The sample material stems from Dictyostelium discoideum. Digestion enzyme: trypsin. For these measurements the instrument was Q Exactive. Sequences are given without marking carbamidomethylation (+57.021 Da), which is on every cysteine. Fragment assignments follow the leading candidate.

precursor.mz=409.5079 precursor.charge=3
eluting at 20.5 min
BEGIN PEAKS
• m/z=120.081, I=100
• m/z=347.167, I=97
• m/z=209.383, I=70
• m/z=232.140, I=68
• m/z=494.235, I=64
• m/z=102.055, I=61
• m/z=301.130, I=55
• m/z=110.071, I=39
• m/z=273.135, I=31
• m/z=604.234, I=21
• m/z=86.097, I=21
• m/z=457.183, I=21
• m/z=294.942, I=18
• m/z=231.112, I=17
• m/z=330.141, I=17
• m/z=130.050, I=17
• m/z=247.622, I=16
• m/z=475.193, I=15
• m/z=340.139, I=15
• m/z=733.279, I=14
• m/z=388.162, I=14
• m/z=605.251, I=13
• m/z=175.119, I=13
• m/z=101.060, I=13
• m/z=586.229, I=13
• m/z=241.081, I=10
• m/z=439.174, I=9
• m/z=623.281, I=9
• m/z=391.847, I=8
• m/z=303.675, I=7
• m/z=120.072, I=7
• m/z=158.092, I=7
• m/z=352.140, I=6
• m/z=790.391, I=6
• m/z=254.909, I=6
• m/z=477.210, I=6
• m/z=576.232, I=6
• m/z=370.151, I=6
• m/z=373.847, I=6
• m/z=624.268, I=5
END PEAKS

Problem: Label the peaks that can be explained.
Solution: 175.12 is y1, 232.14 is y2, 347.17 is y3, 494.24 is y4, 247.62 is y4++, 623.28 is y5, 301.13 is b2, 388.16 is b3, 475.19 is b4, 604.23 is b5, 733.28 is b6, 158.09 is y1-NH3, 330.14 is y3-NH3, 477.21 is y4-NH3, 370.15 is b3-H2O, 457.18 is b4-H2O, 586.23 is b5-H2O, 273.14 is a2, 102.06 is E immonium, 110.07 is H immonium, 120.08 is F immonium

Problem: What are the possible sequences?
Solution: HYSSEEFN[+0.9840]GR (prob. 99%)